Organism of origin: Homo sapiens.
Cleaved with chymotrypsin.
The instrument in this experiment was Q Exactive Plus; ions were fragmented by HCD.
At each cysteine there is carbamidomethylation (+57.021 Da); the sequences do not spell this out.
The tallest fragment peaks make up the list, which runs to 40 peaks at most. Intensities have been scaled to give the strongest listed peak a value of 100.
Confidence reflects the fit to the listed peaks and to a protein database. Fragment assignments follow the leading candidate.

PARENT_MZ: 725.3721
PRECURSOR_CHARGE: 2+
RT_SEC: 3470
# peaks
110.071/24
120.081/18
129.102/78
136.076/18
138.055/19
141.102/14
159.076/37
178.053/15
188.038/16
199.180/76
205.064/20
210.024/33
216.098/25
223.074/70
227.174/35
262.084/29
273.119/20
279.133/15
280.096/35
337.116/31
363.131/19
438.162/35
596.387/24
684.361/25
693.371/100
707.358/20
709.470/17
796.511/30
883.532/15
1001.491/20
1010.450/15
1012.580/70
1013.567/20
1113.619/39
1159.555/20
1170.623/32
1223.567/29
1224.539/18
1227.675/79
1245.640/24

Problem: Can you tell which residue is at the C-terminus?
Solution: G, glycine.

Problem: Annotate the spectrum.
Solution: 159.076 y2-64 | 199.180 a2 | 205.064 y2-18 | 216.098 y3-64 | 223.074 y2 | 227.174 b2 | 262.084 y3-18 | 273.119 y4-64 | 280.096 y3 | 337.116 y4 | 363.131 internal TGGM(+15.99) | 438.162 y5 | 596.387 b5 | 693.371 parent-64^2 | 709.470 b6 | 796.511 b7 | 883.532 b8 | 1010.450 y10 | 1012.580 b9 | 1113.619 b10 | 1223.567 y12 | 1227.675 b12

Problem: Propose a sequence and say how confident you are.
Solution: {"LINVRLSSETGGM(+15.99)G": "99%"}